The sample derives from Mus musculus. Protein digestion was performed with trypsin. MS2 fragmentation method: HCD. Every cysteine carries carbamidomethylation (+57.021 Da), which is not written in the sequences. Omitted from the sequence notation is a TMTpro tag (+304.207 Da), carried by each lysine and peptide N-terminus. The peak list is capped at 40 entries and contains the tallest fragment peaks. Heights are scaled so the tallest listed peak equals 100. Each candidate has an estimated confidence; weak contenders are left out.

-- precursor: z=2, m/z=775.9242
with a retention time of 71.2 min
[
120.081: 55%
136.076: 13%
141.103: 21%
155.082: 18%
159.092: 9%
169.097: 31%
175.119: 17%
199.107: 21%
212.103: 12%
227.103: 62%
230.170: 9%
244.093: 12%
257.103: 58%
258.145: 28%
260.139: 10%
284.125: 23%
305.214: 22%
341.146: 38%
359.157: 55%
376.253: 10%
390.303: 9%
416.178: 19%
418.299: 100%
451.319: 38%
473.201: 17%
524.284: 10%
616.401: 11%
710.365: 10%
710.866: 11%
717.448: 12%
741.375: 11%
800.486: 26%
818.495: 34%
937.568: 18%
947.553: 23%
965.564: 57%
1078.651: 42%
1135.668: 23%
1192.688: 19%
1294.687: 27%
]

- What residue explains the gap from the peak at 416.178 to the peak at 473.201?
  The separation is 57.023, consistent with glycine (G) at residue mass 57.021.

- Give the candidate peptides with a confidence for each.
  LPTTTFIGGPEN
Estimated confidence: 99%
Other possibilities: nothing close

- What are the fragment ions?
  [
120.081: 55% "imm. F"
136.076: 13% "none"
141.103: 21% "none"
155.082: 18% "int GP"
159.092: 9% "none"
169.097: 31% "none"
175.119: 17% "none"
199.107: 21% "int PT"
212.103: 12% "int GGP"
227.103: 62% "int PE"
230.170: 9% "none"
244.093: 12% "y2-H2O"
257.103: 58% "none"
258.145: 28% "none"
260.139: 10% "none"
284.125: 23% "int GPE"
305.214: 22% "intact tag"
341.146: 38% "y3-H2O"
359.157: 55% "y3"
376.253: 10% "none"
390.303: 9% "a1"
416.178: 19% "y4"
418.299: 100% "b1"
451.319: 38% "none"
473.201: 17% "y5"
524.284: 10% "none"
616.401: 11% "b3"
710.365: 10% "none"
710.866: 11% "none"
717.448: 12% "b4"
741.375: 11% "none"
800.486: 26% "b5-H2O"
818.495: 34% "b5"
937.568: 18% "a6"
947.553: 23% "b6-H2O"
965.564: 57% "b6"
1078.651: 42% "b7"
1135.668: 23% "b8"
1192.688: 19% "b9"
1294.687: 27% "none"
]

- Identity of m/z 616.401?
  m/z 616.401, ion b3, the first 3 residues (LPT), charge 1+.